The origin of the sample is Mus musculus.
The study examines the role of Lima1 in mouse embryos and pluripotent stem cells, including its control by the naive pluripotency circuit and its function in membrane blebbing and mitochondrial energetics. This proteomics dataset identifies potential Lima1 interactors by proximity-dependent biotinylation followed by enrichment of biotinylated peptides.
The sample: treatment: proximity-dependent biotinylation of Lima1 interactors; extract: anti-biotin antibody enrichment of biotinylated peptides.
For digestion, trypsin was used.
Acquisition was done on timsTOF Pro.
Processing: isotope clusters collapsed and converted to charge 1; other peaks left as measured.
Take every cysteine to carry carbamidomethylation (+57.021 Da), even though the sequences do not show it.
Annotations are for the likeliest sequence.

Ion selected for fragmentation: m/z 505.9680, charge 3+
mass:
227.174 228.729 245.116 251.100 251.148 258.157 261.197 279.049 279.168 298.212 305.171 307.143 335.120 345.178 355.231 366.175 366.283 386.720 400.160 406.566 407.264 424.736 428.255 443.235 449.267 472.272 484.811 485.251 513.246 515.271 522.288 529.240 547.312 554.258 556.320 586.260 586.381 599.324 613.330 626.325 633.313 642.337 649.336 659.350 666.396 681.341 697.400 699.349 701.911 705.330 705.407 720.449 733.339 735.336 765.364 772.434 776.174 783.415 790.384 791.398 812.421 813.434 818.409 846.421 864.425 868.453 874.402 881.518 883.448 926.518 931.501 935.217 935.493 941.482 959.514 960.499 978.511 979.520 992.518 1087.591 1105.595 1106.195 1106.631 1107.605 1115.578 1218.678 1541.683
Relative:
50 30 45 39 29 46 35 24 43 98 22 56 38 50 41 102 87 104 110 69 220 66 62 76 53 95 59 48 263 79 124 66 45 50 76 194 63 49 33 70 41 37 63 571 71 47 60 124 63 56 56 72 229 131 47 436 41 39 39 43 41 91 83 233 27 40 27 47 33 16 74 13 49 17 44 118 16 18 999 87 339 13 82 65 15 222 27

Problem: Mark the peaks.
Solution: {"407.26": "y3", "522.29": "y4", "659.35": "y5", "772.43": "y6", "386.72": "y6++", "935.49": "y7", "992.52": "y8", "1105.60": "y9", "1218.68": "y10", "666.40": "y11++", "701.91": "y12++", "298.21": "b3", "1087.59": "y9-H2O", "227.17": "internal LL", "251.15": "internal LH", "366.18": "internal LHD", "400.16": "internal HDF", "513.25": "internal LHDF", "529.24": "internal YLHD"}

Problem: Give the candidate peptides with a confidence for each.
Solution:
  LALLLGYLHDFLK (prob. 0.99)